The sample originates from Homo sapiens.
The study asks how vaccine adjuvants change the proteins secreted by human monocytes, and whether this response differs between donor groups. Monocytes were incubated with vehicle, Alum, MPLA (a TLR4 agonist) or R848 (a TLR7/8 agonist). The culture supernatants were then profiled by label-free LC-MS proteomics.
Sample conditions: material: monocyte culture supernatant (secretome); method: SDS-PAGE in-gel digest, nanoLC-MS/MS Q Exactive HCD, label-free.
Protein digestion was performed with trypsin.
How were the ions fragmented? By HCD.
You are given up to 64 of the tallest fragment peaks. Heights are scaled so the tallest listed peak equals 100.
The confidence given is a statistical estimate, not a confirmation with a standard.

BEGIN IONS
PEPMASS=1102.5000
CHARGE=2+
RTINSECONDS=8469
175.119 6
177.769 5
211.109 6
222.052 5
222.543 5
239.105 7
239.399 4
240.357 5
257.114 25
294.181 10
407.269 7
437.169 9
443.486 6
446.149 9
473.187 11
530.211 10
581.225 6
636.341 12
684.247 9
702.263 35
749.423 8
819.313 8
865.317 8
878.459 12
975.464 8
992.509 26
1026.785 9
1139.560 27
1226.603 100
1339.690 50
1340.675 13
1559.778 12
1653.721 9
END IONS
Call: (+43.01)-VDTDGNGYISFNELNDLFK (0.90)
Formula: C97H142N24O35
Mass error: -9.7 ppm
Intensity explained: 67%
Source protein: Plastin-2 (LCP1, P13796)
Position in protein: 21-39
Taxon: Homo sapiens
Observed mass: 2202.985 Da
Order not fixed by the main ion series: V1-N6, N15-D16, F18-K19
Ions assigned:
294.181: y2
407.269: y3
636.341: y5
684.247: b7-H2O
702.263: b7
749.423: y6
865.317: b8
878.459: y7
975.464: y8-NH3
992.509: y8
1139.560: y9
1226.603: y10
1339.690: y11
1559.778: y13